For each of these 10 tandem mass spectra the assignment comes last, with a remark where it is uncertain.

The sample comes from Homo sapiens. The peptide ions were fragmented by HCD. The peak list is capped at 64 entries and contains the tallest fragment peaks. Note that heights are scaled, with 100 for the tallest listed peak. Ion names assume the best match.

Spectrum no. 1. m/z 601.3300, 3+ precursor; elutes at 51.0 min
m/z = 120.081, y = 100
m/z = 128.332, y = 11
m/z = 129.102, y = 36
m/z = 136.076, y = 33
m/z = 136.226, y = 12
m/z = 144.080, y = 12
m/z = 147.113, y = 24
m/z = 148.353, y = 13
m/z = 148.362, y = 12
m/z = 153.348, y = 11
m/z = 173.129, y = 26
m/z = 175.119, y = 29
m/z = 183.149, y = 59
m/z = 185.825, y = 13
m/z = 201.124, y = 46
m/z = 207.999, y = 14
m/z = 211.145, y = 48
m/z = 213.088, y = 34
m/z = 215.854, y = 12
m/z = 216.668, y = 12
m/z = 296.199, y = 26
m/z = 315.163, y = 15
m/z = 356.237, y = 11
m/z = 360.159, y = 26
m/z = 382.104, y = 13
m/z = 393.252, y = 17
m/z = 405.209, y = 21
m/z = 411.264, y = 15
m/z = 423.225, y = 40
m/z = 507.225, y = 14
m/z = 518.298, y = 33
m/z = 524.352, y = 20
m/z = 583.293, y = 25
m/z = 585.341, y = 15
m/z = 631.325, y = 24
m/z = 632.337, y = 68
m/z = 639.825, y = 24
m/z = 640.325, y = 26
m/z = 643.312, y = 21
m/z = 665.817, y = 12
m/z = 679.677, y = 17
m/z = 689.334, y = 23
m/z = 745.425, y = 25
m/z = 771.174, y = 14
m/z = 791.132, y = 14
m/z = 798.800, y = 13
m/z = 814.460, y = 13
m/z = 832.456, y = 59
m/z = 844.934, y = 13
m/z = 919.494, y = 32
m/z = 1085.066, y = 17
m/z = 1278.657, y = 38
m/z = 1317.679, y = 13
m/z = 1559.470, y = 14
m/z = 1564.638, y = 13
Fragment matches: 405.209 = y3 | 518.298 = y4 | 632.337 = y5 | 745.425 = y6 | 832.456 = y7 | 919.494 = y8 | 1278.657 = y11 | 639.825 = y11 2+ | 844.934 = y15 2+ | 201.124 = b2 | 411.264 = b4 | 524.352 = b5 | 814.460 = y7-H2O | 296.199 = b3-H2O | 393.252 = b4-H2O | 173.129 = a2 | 183.149 = int. LP-CO | 211.145 = int. LP | 213.088 = int. PN(+0.98) | 360.159 = int. PN(+0.98)F | 423.225 = int. PLPN(+0.98) | 120.081 = immonium F | 640.325 = y11 2+ isotope
Rank 1: ISLPLPN(+0.98)FSSLNLRET (confident)
Error: +3.3 ppm
Protein match: Vimentin (VIM, P08670)

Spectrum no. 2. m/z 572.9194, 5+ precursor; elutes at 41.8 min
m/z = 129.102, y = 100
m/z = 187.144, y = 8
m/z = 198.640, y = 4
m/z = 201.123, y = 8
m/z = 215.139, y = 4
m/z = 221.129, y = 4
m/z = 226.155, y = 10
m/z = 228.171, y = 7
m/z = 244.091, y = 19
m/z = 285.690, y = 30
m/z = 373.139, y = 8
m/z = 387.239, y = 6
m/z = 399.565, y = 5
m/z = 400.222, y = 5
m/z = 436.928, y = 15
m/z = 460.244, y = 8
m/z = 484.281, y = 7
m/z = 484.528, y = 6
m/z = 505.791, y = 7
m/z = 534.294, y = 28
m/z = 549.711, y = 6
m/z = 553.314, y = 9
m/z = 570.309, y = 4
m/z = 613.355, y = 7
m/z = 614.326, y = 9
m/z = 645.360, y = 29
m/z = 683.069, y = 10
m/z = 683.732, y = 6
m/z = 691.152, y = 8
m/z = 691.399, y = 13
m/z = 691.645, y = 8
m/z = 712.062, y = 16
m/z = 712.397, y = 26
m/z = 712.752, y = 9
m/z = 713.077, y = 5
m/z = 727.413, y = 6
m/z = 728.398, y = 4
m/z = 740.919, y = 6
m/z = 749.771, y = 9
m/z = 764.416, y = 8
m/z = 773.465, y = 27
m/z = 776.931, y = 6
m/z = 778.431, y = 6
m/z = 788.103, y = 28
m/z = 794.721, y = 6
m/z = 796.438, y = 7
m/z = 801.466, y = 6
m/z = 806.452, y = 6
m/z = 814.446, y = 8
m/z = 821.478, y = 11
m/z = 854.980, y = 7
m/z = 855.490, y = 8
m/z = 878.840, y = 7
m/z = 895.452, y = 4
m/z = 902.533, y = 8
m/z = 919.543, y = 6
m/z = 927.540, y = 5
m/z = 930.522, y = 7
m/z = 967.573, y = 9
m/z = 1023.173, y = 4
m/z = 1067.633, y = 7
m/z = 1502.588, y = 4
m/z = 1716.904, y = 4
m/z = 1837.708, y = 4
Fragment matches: 534.294 = y10 2+ | 436.928 = y12 3+ | 712.397 = y13 2+ | 570.309 = y16 3+ | 645.360 = y18 3+ | 712.062 = y20 3+ | 749.771 = y21 3+ | 788.103 = y22 3+ | 228.171 = b2 | 400.222 = b4 | 614.326 = b6 | 727.413 = b7 | 814.446 = b8 | 927.540 = b9 | 776.931 = b15 2+ | 764.416 = b22 3+ | 553.314 = y5-NH3 | 895.452 = y8-H2O | 796.438 = b8-H2O
Rank 1: VKGDVDISLPKVEGDLKGPEVDIRGPQ (fairly confident)
Error: +9.2 ppm
Protein match: Neuroblast differentiation-associated protein AHNAK (AHNAK, Q09666)

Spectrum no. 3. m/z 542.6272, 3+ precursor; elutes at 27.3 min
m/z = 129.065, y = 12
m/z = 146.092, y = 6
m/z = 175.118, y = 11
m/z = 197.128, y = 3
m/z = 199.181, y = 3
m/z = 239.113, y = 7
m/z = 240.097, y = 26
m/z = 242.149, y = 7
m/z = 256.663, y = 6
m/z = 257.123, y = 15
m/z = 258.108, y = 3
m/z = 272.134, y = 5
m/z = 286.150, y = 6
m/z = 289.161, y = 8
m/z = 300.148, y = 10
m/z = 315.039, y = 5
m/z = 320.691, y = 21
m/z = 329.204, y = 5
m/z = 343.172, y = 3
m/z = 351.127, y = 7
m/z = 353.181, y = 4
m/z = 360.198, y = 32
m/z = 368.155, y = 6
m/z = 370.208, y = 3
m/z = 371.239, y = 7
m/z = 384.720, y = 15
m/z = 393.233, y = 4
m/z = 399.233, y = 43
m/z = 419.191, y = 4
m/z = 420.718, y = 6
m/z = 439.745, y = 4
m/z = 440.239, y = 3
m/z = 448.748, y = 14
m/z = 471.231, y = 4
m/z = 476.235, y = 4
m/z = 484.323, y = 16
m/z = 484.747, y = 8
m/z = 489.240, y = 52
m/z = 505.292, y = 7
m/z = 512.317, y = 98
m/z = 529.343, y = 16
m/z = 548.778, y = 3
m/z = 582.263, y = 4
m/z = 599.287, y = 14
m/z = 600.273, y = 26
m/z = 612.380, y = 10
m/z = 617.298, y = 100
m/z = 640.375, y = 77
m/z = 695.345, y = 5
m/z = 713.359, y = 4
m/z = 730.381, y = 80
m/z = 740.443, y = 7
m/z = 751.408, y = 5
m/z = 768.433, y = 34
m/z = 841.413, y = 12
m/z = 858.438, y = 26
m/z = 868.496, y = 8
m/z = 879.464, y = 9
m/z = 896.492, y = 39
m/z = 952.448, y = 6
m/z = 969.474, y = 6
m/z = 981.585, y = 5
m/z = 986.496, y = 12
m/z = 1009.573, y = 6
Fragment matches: 175.118 = y1 | 289.161 = y2 | 360.198 = y3 | 489.240 = y4 | 617.298 = y5 | 730.381 = y6 | 858.438 = y7 | 986.496 = y8 | 286.150 = b2 | 399.233 = b3 | 512.317 = b4 | 256.663 = b4 2+ | 640.375 = b5 | 320.691 = b5 2+ | 768.433 = b6 | 384.720 = b6 2+ | 896.492 = b7 | 448.748 = b7 2+ | 1009.573 = b8 | 505.292 = b8 2+ | 272.134 = y2-NH3 | 343.172 = y3-NH3 | 471.231 = y4-H2O | 599.287 = y5-H2O | 600.273 = y5-NH3 | 300.148 = y5-H2O 2+ | 713.359 = y6-NH3 | 841.413 = y7-NH3 | 420.718 = y7-H2O 2+ | 969.474 = y8-NH3 | 484.747 = y8-H2O 2+ | 548.778 = y9-H2O 2+ | 751.408 = b6-NH3 | 879.464 = b7-NH3 | 439.745 = b7-H2O 2+ | 440.239 = b7-NH3 2+ | 371.239 = a3 | 484.323 = a4 | 612.380 = a5 | 740.443 = a6 | 868.496 = a7 | 981.585 = a8 | 240.097 = int. QE-H2O | 242.149 = int. LQ | 257.123 = int. QQ | 258.108 = int. QE | 370.208 = int. LQQ
Rank 1: RELLQQQLQEANR (confident)
Error: -2.9 ppm
Protein match: GA-binding protein subunit beta-2 (GABPB2, Q8TAK5)

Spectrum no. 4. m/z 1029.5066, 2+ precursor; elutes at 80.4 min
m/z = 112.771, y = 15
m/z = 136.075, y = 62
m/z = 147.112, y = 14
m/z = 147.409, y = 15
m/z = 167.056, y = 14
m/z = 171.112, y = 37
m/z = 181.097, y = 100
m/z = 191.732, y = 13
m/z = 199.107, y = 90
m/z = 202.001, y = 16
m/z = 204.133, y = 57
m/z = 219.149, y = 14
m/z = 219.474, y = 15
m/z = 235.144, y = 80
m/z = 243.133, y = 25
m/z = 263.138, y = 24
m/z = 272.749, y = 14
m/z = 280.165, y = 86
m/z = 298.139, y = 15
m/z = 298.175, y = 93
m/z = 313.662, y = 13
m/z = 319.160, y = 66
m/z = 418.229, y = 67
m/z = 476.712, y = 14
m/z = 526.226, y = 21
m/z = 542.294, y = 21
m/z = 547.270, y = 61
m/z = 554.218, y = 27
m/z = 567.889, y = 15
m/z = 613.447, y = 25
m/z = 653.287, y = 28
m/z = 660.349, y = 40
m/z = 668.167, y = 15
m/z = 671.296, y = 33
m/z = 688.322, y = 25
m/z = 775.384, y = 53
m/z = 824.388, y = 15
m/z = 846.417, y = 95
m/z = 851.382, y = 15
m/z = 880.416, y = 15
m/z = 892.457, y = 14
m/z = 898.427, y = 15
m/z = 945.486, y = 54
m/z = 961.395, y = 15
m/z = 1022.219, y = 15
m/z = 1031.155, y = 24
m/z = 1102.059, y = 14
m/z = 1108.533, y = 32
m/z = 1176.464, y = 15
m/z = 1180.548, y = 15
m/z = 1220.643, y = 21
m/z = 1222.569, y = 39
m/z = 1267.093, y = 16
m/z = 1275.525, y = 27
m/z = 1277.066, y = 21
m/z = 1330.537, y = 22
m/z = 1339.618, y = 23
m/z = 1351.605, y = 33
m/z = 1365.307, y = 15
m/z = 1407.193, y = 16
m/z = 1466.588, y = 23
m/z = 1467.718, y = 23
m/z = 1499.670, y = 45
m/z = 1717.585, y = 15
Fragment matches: 147.112 = y1 | 204.133 = y2 | 319.160 = y3 | 418.229 = y4 | 547.270 = y5 | 660.349 = y6 | 775.384 = y7 | 846.417 = y8 | 945.486 = y9 | 263.138 = b2 | 542.294 = b5-H2O | 235.144 = a2 | 280.165 = int. VPT-H2O | 298.175 = int. VPT | 136.075 = immonium Y
Rank 1: YVPTVFENYVADIEVDGK (confident)
Error: -0.3 ppm

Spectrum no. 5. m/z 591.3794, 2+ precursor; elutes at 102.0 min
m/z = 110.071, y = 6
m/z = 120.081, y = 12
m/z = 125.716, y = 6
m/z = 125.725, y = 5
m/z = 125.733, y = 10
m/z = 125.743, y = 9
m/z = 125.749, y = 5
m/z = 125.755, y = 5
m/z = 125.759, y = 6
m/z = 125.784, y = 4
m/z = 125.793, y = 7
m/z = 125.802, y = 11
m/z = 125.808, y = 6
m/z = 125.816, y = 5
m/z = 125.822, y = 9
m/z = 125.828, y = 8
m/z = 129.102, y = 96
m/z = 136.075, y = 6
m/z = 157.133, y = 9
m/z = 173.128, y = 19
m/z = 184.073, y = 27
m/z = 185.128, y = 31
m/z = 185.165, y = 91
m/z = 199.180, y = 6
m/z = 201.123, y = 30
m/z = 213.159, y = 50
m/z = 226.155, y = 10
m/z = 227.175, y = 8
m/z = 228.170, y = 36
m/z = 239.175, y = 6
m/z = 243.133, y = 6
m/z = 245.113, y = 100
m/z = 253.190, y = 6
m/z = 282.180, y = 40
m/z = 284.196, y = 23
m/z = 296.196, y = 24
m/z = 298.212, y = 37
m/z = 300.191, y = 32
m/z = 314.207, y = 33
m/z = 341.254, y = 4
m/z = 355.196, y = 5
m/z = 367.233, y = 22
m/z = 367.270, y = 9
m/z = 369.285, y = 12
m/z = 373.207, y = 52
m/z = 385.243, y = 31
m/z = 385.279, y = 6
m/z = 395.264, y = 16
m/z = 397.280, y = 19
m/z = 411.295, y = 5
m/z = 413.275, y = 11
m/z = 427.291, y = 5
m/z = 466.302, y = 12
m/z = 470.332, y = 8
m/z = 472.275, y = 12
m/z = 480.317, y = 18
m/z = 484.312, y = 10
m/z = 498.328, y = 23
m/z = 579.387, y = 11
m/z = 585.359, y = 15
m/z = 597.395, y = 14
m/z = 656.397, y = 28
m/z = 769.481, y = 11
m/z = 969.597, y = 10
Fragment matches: 245.113 = y2 | 373.207 = y3 | 472.275 = y4 | 585.359 = y5 | 656.397 = y6 | 769.481 = y7 | 385.243 = y7 2+ | 969.597 = y9 | 213.159 = b2 | 300.191 = b3 | 413.275 = b4 | 597.395 = b6 | 355.196 = y3-H2O | 282.180 = b3-H2O | 395.264 = b4-H2O | 579.387 = b6-H2O | 185.165 = a2 | 385.279 = a4 | 157.133 = int. LA-CO | 173.128 = int. LS-CO | 185.128 = int. LA | 199.180 = int. LL-CO | 201.123 = int. LS | 226.155 = int. KP | 227.175 = int. LL | 228.170 = int. VK | 284.196 = int. ALV | 296.196 = int. LSL-H2O | 298.212 = int. LLA | 314.207 = int. LSL | 341.254 = int. LVK | 397.280 = int. LALV | 411.295 = int. LLAL | 427.291 = int. LSLL
Rank 1: VLSLLALVKPE (confident)
Error: +1.0 ppm
Protein match: Proteasome activator complex subunit 2 (PSME2, Q9UL46)

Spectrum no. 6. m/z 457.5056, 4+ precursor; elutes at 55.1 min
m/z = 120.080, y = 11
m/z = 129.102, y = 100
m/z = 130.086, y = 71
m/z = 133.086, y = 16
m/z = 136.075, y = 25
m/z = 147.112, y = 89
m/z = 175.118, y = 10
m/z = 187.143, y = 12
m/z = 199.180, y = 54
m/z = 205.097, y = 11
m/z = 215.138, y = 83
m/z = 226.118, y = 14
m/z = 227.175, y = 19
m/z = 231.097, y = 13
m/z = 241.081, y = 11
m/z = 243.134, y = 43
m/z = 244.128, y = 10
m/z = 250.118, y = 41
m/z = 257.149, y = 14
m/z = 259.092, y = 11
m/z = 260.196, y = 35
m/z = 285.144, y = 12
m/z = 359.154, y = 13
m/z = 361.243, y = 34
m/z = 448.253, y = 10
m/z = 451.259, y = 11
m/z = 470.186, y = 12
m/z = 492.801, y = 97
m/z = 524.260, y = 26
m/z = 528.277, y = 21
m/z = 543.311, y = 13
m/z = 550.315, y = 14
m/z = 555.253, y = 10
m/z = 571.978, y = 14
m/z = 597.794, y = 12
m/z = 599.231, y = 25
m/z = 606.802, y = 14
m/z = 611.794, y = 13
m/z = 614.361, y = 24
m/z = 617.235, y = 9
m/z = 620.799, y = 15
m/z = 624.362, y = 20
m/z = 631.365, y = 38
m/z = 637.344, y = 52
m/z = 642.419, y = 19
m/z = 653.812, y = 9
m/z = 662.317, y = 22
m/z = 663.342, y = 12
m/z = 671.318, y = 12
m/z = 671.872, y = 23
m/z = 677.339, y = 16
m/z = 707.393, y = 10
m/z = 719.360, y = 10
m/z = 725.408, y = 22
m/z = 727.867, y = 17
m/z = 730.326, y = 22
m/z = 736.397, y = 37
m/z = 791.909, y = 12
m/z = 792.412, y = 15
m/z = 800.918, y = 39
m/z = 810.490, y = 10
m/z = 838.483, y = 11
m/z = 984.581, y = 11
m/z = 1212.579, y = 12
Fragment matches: 147.112 = y1 | 260.196 = y2 | 361.243 = y3 | 642.419 = y6 | 492.801 = y8 2+ | 550.315 = y9 2+ | 614.361 = y10 2+ | 671.872 = y11 2+ | 448.253 = y11 3+ | 736.397 = y12 2+ | 800.918 = y13 2+ | 571.978 = y14 3+ | 227.175 = b2 | 677.339 = b11 2+ | 129.102 = y1-H2O | 130.086 = y1-NH3 | 791.909 = y13-H2O 2+ | 792.412 = y13-NH3 2+ | 199.180 = a2 | 187.143 = int. IT-CO | 215.138 = int. IT | 231.097 = int. EE-CO | 241.081 = int. EE-H2O | 243.134 = int. LE | 244.128 = int. DK | 259.092 = int. EE | 359.154 = int. DKD
Rank 1: ILEEDKDWRPAITIK (confident)
Error: -0.3 ppm
Protein match: SUMO-conjugating enzyme UBC9 (UBE2I, P63279)

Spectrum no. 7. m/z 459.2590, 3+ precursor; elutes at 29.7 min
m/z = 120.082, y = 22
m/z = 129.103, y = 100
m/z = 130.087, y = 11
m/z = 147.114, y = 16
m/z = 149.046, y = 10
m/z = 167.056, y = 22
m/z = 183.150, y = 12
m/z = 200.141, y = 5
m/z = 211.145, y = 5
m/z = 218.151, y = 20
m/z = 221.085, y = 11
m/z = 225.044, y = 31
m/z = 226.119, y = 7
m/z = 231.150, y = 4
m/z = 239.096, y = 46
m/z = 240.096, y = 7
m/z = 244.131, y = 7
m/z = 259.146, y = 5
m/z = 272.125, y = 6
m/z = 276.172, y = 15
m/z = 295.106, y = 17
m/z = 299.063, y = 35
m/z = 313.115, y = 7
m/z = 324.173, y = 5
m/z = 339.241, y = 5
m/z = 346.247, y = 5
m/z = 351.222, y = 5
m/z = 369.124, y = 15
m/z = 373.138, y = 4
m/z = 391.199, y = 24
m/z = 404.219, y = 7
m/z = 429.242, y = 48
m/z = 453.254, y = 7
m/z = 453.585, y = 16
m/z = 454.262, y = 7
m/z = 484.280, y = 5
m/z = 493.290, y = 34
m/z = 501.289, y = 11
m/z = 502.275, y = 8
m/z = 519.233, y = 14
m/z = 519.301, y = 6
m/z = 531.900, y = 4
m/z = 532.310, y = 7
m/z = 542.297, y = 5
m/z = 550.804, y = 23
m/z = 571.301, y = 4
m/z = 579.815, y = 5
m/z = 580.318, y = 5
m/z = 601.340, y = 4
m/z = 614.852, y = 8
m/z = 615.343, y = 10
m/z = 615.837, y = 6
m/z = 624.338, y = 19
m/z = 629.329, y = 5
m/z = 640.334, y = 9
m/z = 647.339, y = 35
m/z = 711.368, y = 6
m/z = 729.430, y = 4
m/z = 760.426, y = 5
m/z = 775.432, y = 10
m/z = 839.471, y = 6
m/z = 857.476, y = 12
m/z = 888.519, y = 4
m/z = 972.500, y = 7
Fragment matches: 147.114 = y1 | 218.151 = y2 | 404.219 = y4 | 647.339 = y6 | 324.173 = y6 2+ | 760.426 = y7 | 857.476 = y8 | 429.242 = y8 2+ | 972.500 = y9 | 550.804 = y10 2+ | 624.338 = y11 2+ | 276.172 = b2 | 729.430 = b6 | 579.815 = b10 2+ | 129.103 = y1-H2O | 130.087 = y1-NH3 | 200.141 = y2-H2O | 629.329 = y6-H2O | 839.471 = y8-H2O | 259.146 = b2-NH3 | 501.289 = b4-H2O | 571.301 = b10-NH3 2+ | 453.254 = parent-H2O 3+ | 453.585 = parent-NH3 3+ | 339.241 = int. PLK | 373.138 = int. DGEA | 391.199 = int. FKD | 640.334 = int. PLKDGE | 120.082 = immonium F | 580.318 = b10 2+ isotope
Rank 1: KFKDPLKDGEAK (confident)
Error: +3.2 ppm
Protein match: V-type proton ATPase catalytic subunit A (ATP6V1A, P38606)

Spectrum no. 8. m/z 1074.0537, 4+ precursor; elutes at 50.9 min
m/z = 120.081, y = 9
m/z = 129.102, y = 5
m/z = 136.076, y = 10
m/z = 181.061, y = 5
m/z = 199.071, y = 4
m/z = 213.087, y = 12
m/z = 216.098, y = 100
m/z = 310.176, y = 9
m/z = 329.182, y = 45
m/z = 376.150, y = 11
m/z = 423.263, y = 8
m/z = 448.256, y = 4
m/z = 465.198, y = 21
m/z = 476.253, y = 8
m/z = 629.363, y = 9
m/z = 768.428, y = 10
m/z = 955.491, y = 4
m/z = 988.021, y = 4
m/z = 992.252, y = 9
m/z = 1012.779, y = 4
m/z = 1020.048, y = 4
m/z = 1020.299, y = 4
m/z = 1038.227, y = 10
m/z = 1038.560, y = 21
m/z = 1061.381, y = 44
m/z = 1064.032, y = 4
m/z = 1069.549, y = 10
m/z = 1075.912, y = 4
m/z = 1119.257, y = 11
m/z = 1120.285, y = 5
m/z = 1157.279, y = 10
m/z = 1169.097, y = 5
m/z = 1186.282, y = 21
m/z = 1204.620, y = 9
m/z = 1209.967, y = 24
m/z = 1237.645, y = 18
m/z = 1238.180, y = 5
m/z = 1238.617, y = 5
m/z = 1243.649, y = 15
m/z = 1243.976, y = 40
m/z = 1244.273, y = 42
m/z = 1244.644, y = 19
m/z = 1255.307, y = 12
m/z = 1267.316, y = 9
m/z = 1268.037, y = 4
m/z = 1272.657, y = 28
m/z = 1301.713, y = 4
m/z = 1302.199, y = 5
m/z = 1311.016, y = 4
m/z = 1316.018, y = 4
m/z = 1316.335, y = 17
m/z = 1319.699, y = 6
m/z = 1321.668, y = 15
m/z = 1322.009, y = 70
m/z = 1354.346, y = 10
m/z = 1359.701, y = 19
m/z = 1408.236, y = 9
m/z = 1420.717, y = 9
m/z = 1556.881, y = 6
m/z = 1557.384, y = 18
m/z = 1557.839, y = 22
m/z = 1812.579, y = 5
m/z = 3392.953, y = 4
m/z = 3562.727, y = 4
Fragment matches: 1302.199 = y23 2+ | 1557.839 = y28 2+ | 216.098 = b2 | 329.182 = b3 | 476.253 = b4 | 199.071 = b2-NH3 | 448.256 = a4 | 1069.549 = parent-H2O 4+ | 120.081 = immonium F | 136.076 = immonium Y
Rank 1: SQIFSTASDNQPTVTIKVYEGERPLTKDNHLLGTFDLTG (tentative)

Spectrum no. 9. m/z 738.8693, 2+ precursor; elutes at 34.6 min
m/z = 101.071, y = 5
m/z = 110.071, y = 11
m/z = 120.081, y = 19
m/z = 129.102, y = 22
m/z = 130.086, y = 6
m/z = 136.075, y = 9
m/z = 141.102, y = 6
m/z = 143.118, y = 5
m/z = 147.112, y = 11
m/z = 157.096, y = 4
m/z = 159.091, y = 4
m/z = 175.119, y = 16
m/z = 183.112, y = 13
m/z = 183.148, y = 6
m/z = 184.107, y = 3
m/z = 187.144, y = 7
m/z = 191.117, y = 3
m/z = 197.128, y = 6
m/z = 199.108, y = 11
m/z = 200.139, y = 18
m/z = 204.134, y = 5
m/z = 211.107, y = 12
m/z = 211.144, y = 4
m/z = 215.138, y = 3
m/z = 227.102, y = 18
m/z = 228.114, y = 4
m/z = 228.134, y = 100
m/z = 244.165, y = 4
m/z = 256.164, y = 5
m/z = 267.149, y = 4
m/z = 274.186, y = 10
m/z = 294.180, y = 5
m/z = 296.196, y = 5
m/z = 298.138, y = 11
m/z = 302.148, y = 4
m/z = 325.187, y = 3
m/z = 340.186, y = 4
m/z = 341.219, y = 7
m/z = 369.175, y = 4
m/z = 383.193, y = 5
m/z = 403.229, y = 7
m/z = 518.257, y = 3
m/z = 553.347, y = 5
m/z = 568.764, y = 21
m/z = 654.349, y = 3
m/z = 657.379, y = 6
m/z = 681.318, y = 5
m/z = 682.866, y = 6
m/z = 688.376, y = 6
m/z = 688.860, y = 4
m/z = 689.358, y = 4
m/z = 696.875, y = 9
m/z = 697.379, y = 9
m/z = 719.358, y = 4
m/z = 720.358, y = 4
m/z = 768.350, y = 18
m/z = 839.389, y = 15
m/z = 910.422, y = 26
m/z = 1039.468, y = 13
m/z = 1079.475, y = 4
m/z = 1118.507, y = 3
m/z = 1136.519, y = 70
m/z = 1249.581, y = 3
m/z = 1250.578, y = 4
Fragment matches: 175.119 = y1 | 274.186 = y2 | 403.229 = y3 | 518.257 = y4 | 681.318 = y5 | 768.350 = y6 | 839.389 = y7 | 910.422 = y8 | 1039.468 = y9 | 1136.519 = y10 | 568.764 = y10 2+ | 228.134 = b2 | 341.219 = b3 | 1118.507 = y10-H2O | 211.107 = b2-NH3 | 200.139 = a2 | 183.148 = int. LP-CO | 199.108 = int. PE-CO | 211.144 = int. LP | 227.102 = int. PE | 298.138 = int. PEA | 325.187 = int. NLP | 340.186 = int. LPE | 369.175 = int. PEAA | 136.075 = immonium Y
Rank 1: LNLPEAASYDEVR (confident)
Error: -1.1 ppm
Protein match: DNA-directed RNA polymerase I subunit RPA1 (POLR1A, O95602)

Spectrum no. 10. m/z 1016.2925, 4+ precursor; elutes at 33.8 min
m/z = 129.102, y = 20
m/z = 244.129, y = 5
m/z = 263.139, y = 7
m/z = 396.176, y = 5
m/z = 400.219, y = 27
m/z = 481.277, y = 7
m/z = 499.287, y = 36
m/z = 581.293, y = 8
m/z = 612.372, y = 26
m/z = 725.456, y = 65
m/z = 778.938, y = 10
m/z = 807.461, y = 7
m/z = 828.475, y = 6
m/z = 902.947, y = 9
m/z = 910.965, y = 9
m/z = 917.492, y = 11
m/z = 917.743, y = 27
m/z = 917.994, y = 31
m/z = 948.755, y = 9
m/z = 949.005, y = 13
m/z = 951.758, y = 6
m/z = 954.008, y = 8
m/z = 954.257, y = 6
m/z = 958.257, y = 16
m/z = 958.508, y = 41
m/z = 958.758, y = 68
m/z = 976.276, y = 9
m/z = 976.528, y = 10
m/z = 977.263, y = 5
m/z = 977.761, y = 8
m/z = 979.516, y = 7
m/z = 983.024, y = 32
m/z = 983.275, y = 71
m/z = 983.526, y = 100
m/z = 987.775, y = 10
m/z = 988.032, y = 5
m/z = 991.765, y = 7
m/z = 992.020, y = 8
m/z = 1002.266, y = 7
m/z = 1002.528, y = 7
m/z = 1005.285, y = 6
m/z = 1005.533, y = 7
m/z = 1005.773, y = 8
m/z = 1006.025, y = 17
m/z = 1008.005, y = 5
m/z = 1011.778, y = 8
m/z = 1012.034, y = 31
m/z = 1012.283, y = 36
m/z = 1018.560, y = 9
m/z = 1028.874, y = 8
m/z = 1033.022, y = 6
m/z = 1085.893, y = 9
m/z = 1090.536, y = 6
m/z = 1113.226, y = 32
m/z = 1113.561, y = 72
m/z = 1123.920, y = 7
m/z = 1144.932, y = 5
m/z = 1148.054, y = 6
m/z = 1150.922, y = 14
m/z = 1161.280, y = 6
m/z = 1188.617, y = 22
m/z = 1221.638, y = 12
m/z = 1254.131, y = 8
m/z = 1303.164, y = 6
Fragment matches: 396.176 = y3 | 581.293 = y5 | 807.461 = y7 | 979.516 = y9 | 910.965 = y15 2+ | 1303.164 = y22 2+ | 1113.226 = y29 3+ | 1150.922 = y30 3+ | 1188.617 = y31 3+ | 1221.638 = y32 3+ | 977.263 = y34 4+ | 400.219 = b4 | 499.287 = b5 | 612.372 = b6 | 725.456 = b7 | 778.938 = b15 2+ | 828.475 = b16 2+ | 1085.893 = b29 3+ | 1161.280 = b31 3+ | 481.277 = b5-H2O | 129.102 = a2 | 244.129 = a3 | 1011.778 = parent-H2O 4+ | 1012.034 = parent-NH3 4+ | 263.139 = int. YV | 1012.283 = parent-NH3 4+ isotope | 1113.561 = y29 3+ isotope
Rank 1: VGDKVLLPEYGGTKVVLDDKDYFLFRDGDILGKYVD (fairly confident)
Error: +9.1 ppm
Protein match: 10 kDa heat shock protein, mitochondrial (HSPE1, P61604)